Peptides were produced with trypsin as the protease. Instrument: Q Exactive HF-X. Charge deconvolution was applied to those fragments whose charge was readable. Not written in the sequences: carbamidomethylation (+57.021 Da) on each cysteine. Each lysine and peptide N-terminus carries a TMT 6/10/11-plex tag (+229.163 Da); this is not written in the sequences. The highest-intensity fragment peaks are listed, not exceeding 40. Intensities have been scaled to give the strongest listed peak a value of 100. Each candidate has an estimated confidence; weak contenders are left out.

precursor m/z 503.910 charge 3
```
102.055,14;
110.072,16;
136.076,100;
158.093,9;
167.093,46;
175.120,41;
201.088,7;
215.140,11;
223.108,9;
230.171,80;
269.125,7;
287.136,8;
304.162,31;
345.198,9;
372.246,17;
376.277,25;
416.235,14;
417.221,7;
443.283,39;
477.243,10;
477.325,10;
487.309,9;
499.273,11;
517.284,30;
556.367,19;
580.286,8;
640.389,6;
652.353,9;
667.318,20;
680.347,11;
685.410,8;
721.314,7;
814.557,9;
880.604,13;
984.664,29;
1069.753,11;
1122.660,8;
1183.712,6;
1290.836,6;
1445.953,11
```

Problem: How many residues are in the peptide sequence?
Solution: Residues: 10.

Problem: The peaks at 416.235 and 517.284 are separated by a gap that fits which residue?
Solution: Difference 101.049, in line with threonine (T) (residue mass 101.048).

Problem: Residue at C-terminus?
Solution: Arginine, symbol R.

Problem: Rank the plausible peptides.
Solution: DATYYSYQNR
Confidence: 0.99

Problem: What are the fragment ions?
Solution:
immonium Y: 136.08
y1-NH3: 158.09
y1: 175.12
whole tag: 230.17
b1: 345.20
b2: 416.24
y3: 417.22
b3-H2O: 499.27
b3: 517.28
y4: 580.29
a4: 652.35
y5: 667.32
b4: 680.35

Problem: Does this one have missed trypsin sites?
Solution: Missed sites: 0.

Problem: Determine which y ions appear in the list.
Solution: y1, y3, y4 and y5.